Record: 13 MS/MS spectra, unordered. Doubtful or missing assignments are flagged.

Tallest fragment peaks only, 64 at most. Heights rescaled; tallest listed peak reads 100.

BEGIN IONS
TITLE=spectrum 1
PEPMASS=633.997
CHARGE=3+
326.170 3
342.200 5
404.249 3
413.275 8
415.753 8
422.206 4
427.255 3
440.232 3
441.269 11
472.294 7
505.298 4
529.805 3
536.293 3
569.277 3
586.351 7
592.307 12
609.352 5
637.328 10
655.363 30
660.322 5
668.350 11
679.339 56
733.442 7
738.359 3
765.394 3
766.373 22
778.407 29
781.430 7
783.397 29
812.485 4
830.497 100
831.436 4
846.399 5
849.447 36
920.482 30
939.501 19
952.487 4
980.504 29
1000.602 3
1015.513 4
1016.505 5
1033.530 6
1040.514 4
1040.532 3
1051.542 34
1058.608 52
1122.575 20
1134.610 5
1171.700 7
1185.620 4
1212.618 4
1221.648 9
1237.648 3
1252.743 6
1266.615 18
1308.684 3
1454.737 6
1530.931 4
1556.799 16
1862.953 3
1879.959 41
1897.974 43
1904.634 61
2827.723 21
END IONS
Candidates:
#1 QK(hib)TSEWIGTLVEQHR via the M+2 peak [very low, 20%]
#2 QK(hib)TSEWIGTIVEQHR via the M+2 peak [very low, 20%]
I/L variants: identical fragment masses.
Explained peaks for the leading candidate: 1897.974: precursor; 778.407: y13^2; 939.501: y8; 668.350: y5; 1221.648: y10-NH3; 781.430: y6; 1454.737: y12; 846.399: b6; 660.322: b5; 1016.505: b8; 1212.618: b10-H2O; 326.170: b2-NH3; 569.277: y4; 440.232: y3

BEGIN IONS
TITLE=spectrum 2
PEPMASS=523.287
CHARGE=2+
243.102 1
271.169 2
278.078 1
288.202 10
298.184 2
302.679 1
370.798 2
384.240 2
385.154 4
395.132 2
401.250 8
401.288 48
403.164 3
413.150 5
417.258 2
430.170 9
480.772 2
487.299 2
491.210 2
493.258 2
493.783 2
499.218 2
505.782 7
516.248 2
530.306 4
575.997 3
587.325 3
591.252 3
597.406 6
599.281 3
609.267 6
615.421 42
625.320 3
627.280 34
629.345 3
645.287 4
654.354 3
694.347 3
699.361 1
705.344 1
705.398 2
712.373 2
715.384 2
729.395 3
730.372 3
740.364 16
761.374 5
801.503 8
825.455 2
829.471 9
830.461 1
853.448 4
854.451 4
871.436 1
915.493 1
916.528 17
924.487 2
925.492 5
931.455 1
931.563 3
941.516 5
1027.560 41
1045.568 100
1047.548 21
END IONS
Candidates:
#1 EDWK(hib)IIR [fairly high, 90%]
Calculated monoisotopic mass: 1044.5604 Da
Protein's organism: Mus musculus
Stretches of unproven order: I6-R7
Explained peaks: 1045.568: precursor; 401.288: y3; 615.421: y4; 627.280: b4-H2O; 916.528: y6; 740.364: b5-H2O; 288.202: y2; 401.250: y5^2; 801.503: y5; 597.406: y4-H2O; 413.150: b3-H2O; 645.287: b4; 854.451: b6-H2O isotope; 853.448: b6-H2O; 403.164: a3; 516.248: internal DWK(hib)

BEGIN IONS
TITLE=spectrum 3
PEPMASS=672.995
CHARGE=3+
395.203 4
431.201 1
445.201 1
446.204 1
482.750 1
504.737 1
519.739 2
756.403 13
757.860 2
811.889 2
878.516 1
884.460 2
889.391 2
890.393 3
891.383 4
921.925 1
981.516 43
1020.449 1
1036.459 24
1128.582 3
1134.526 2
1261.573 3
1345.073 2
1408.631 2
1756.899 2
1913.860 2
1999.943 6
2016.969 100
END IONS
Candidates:
#1 C(cam)TLKPC(cam)EFPQFK(hib)YGR [fairly high, 90%]
Calculated monoisotopic mass: 2015.9597 Da
Stretches of unproven order: C1-K4, P5-E7, Y13-G14
Explained peaks: 2016.969: precursor; 981.516: y7; 1036.459: b8; 756.403: y5; 395.203: y3; 1128.582: y8; 1261.573: b10; 1408.631: b11; 811.889: b12^2; 889.391: b7; 884.460: y6; 757.860: y11^2; 445.201: b7^2; 482.750: y7-NH3^2; 921.925: b14^2

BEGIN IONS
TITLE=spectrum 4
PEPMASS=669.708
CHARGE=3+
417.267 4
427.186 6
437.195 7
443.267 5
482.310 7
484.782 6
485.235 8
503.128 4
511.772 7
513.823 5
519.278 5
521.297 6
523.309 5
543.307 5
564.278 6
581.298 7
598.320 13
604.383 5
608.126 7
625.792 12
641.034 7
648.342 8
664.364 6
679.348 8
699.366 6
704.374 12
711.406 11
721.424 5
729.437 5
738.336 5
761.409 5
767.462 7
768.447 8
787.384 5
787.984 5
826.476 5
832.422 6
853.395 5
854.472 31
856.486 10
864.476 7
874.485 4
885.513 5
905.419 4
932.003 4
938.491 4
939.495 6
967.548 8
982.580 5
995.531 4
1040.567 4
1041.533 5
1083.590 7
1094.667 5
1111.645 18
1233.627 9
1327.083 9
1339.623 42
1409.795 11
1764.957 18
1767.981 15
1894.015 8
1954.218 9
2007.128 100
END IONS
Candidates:
#1 LQNEILK(hib)DLSDGIHVVK [fairly high, 85%]
Calculated monoisotopic mass: 2006.1048 Da
Protein's organism: Mus musculus
Stretches of unproven order: Q2-N3, K7-D8, S10-I13, H14-K17
Explained peaks: 854.472: y8; 598.320: b5; 711.406: b6; 1409.795: y12; 967.548: y9; 485.235: b4; 1894.015: y16; 511.772: b8-H2O^2; 482.310: y4; 581.298: b5-NH3; 826.476: y14^2; 1040.567: b8; 874.485: y15-H2O^2

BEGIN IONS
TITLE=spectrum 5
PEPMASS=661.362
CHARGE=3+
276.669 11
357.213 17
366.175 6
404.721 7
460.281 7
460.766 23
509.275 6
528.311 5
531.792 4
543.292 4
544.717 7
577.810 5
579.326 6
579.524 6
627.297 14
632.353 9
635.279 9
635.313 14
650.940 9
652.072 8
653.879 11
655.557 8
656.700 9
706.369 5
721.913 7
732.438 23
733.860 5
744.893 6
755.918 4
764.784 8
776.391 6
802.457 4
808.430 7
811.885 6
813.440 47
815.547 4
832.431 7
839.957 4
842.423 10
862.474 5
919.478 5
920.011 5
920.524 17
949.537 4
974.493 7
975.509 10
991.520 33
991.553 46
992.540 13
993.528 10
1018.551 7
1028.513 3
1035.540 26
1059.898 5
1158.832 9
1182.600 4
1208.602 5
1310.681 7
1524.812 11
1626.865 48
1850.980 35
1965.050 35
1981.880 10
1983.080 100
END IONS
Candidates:
#1 HQK(hib)VVEIAPATHLDPQL [low, 40%]
Explained peaks: 813.440: b14^2; 991.553: b8; 1850.980: b16; 991.520: y9; 460.766: b7^2; 357.213: y3; 920.524: b7; 635.313: internal PATHLD; 974.493: y9-NH3; 366.175: internal HLD; 579.326: b4; 755.918: b13^2; 531.792: y10^2

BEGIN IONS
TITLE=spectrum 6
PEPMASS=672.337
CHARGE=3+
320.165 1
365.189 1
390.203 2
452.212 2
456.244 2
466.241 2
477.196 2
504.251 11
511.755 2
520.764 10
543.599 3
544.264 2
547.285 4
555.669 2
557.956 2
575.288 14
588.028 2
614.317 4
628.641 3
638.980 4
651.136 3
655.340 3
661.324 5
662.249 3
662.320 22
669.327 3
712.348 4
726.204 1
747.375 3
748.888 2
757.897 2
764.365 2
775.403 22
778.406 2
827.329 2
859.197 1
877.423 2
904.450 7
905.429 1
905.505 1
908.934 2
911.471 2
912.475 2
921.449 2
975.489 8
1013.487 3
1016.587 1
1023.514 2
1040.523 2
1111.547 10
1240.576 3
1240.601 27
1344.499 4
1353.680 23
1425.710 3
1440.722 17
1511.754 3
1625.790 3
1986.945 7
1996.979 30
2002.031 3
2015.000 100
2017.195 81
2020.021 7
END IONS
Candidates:
#1 VQK(lac)HQAFEAELSANQSR [fairly high, 85%]
Calculated monoisotopic mass: 2013.9868 Da
Protein's organism: Mus musculus
Stretches of unproven order: V1-F7, S16-R17
Explained peaks: 2015.000: precursor; 1240.601: b10; 1353.680: b11; 662.320: y6; 775.403: y7; 1440.722: b12; 575.288: y5; 504.251: y4; 520.764: b8^2; 1111.547: b9; 975.489: y9; 904.450: y8; 547.285: b9-H2O^2; 712.348: b12-NH3^2; 1511.754: b13; 747.375: b6-NH3; 1625.790: b14; 466.241: internal QK(lac)H; 544.264: y10-NH3^2; 456.244: b7^2; 877.423: b15^2; 511.755: b8-H2O^2; 1040.523: b8; 390.203: y3; 477.196: internal FEAE; 911.471: b7

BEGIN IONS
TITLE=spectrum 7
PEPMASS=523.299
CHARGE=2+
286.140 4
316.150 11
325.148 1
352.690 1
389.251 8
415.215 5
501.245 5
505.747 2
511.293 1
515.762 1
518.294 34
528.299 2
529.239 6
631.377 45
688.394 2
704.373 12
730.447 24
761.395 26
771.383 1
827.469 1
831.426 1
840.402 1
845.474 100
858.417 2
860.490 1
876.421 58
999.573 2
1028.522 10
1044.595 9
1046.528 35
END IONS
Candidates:
#1 SIDVIEK(hib)R [fairly high, 90%]
Calculated monoisotopic mass: 1044.5815 Da
Protein's organism: Mus musculus
Stretches of unproven order: S1-I2, K7-R8
Explained peaks: 845.474: y6; 631.377: y4; 518.294: y3; 730.447: y5; 316.150: b3; 389.251: y2; 415.215: b4; 528.299: b5; 827.469: y6-H2O

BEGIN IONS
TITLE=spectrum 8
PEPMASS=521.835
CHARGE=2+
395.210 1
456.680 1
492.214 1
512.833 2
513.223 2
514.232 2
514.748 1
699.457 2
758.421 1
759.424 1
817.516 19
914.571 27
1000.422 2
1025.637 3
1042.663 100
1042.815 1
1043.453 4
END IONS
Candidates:
#1 KPPVFLKK(hib) [very low, 20%]
#2 KPPVFLK(hib)K [very low, 15%]
The fragments leave the site open.
Explained peaks for the leading candidate: 1042.663: precursor; 914.571: y7; 817.516: y6; 512.833: precursor-H2O^2

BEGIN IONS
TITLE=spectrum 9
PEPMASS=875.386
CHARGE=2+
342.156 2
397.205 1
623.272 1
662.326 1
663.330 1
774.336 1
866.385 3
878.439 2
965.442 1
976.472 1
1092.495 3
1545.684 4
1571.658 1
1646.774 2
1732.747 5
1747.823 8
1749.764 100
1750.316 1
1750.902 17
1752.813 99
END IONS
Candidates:
#1 FGHTFC(cam)K(hib)YSEEMK [very low, 30%]
Explained peaks: 1749.764: precursor; 1545.684: y11; 866.385: precursor-H2O^2; 342.156: b3; 623.272: y5

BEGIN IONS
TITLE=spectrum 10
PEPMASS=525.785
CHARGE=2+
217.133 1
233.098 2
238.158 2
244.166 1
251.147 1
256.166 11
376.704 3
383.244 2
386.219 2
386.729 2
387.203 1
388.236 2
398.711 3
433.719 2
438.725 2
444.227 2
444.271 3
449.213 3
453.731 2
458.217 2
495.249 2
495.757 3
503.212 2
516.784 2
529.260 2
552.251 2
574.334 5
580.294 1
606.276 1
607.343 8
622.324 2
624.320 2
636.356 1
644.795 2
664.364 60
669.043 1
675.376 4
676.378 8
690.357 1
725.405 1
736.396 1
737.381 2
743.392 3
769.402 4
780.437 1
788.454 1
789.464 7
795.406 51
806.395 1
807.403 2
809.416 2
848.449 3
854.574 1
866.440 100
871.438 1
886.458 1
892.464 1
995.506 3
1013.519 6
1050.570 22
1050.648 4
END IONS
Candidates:
#1 ALAMGYK(lac)PK [fairly high, 85%]
Calculated monoisotopic mass: 1049.5580 Da
Protein's organism: Mus musculus
Stretches of unproven order: A1-L2, Y6-K7, P8-K9
Explained peaks: 866.440: y7; 664.364: y5; 795.406: y6; 256.166: b3; 607.343: y4; 807.403: b7; 516.784: precursor-H2O^2; 444.227: b5; 552.251: internal MGYK(lac); 238.158: b3-H2O; 433.719: y7^2; 387.203: b4; 886.458: b8-H2O; 244.166: y2

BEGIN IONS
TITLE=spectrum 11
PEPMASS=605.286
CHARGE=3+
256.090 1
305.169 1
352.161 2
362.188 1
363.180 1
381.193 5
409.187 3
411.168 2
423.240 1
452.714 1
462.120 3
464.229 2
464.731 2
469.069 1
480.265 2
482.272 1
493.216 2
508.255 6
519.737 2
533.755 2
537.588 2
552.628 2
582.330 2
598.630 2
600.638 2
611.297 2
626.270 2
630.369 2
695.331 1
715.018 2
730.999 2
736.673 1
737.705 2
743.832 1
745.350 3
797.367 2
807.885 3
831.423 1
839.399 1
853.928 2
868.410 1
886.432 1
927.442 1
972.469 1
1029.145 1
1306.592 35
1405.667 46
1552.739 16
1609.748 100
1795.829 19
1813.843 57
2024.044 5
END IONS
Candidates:
#1 GFGFVSYEK(hib)HEDANK [very low, 35%]
Explained peaks: 1609.748: y13; 1813.843: precursor; 1405.667: y11; 1306.592: y10; 1552.739: y12; 508.255: b5; 381.193: a4; 409.187: b4; 464.229: y7^2

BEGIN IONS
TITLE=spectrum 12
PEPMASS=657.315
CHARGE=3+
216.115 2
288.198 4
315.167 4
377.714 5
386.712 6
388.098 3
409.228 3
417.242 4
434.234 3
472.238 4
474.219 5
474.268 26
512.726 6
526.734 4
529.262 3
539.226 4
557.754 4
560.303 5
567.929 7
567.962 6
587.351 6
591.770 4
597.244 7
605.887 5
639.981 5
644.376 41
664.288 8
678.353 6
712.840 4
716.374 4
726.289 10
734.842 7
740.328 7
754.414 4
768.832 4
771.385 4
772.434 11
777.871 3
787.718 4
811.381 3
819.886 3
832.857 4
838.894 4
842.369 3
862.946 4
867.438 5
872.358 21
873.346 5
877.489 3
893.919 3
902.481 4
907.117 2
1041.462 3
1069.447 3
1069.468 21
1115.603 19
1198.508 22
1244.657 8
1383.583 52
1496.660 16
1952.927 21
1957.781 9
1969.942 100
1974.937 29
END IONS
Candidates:
#1 HAEQMEEK(hib)EQGLGELR [fairly high, 90%]
Calculated monoisotopic mass: 1968.9211 Da
Protein's organism: Mus musculus
Stretches of unproven order: H1-M5, L15-R16
Explained peaks: 1383.583: b11; 644.376: y6; 474.268: y4; 1198.508: b9; 1069.468: b8; 1115.603: y9; 1496.660: b12; 772.434: y7; 726.289: b6; 1244.657: y10; 597.244: b5; 740.328: b12-NH3^2; 678.353: y11-H2O^2; 386.712: y7^2; 587.351: y5; 377.714: y7-H2O^2; 472.238: internal K(hib)EQ; 288.198: y2; 754.414: y7-H2O; 832.857: b14-H2O^2; 417.242: y3; 768.832: b13-NH3^2; 529.262: internal K(hib)EQG; 1041.462: a8

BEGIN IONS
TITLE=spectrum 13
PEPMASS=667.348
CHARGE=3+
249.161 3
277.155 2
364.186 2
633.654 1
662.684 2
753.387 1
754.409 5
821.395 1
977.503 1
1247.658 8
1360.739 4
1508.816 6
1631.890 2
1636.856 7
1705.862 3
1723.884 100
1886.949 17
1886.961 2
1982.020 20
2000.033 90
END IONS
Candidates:
#1 LYSEFLGK(hib)RPWFAGDK [very low, 35%]
Explained peaks: 1723.884: y14; 2000.033: precursor; 1886.949: y15; 1247.658: y10; 1636.856: y13; 754.409: y12^2; 1360.739: y11; 249.161: a2; 1705.862: y14-H2O; 277.155: b2; 364.186: b3; 753.387: b6

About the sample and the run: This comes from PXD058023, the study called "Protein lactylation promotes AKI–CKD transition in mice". The origin of the sample is Mus musculus. The enzyme used for digestion was trypsin. Which instrument? timsTOF Pro. Fragments with a clear isotope pattern were recalculated as singly charged ions.